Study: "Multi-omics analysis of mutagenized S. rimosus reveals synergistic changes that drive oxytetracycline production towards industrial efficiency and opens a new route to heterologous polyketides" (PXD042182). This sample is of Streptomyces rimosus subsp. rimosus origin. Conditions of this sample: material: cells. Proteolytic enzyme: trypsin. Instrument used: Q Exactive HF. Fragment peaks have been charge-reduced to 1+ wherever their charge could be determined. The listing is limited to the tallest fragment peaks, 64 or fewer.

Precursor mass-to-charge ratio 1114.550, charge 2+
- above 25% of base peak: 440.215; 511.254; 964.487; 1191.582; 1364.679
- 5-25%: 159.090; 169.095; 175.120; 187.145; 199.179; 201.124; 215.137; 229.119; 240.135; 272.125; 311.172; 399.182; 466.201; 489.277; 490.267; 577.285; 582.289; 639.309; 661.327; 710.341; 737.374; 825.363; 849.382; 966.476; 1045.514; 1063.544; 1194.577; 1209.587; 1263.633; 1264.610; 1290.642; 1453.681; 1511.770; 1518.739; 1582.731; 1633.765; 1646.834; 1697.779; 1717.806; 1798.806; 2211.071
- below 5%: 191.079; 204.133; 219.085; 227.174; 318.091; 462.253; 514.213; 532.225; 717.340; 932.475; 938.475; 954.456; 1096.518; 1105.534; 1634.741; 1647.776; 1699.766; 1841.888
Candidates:
1. [Delta:H(2)C(2)]-AAAAEAAGADIVGSDELIDEVSK: 90%
Modifications: an acetaldehyde adduct on the N-terminus
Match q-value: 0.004
From protein: Large ribosomal subunit protein uL1 (rplA, A0ABY3Z420)
Taxon: Streptomyces rimosus
Observed mass: 2227.085 Da
Marked peaks: y4 (462.25), y5 (577.29), y8 (932.48), y11 (1191.58), y12 (1290.64), y14 (1518.74), y16 (1646.83), b2 (169.10), b3 (240.14), b4 (311.17), b5 (440.22), b6 (511.25), b7 (582.29), b8 (639.31), b9 (710.34), b10 (825.36), b11 (938.48), precursor-H2O++ (1105.53), internal AAE (272.13)